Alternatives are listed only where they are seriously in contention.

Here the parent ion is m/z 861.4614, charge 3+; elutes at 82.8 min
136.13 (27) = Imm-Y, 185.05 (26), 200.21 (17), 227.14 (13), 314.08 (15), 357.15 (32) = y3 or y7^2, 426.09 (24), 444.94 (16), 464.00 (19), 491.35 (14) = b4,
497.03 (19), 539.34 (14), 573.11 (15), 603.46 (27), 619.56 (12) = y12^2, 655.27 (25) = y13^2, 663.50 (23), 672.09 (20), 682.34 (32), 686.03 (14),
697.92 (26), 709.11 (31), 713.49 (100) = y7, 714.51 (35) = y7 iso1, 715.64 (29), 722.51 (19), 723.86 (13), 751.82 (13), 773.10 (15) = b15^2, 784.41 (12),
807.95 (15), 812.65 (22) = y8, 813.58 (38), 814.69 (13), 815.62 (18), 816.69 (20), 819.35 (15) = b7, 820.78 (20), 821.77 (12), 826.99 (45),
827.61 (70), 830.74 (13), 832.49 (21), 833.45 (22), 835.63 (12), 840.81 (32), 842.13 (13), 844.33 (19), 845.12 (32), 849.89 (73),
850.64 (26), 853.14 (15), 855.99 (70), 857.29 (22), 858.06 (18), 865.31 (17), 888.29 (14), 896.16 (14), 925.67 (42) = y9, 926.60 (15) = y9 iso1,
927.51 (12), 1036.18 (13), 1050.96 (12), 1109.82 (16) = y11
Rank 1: ITYIAQEAASPEAQAILVPGDSPLK
Match probability: 0.90
Mods: none; Explained intensity: 24%; Cleavages seen: 9 of 24; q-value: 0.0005; Source protein: Putative aliphatic sulfonates-binding protein (KEC54_18750, A0AAX3WAH1); Protein's organism: Methylorubrum extorquens; Order not fixed by the main ion series: I1-I4, A5-E7, A8-E12, P19-K25

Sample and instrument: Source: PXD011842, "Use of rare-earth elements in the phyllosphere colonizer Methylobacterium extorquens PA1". Organism of origin: Methylorubrum extorquens PA1. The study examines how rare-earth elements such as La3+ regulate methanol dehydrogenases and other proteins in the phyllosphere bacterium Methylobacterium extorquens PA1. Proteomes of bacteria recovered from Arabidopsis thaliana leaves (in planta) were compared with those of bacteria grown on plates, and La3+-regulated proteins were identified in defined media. The sample: strain: PA1; material: bacterial cells; setting: in planta (Arabidopsis thaliana phyllosphere). Protease for the digest: trypsin. Recorded with HCD fragmentation (instrument: Orbitrap Fusion). Low-resolution MS/MS; allow 0.5 m/z on fragment masses.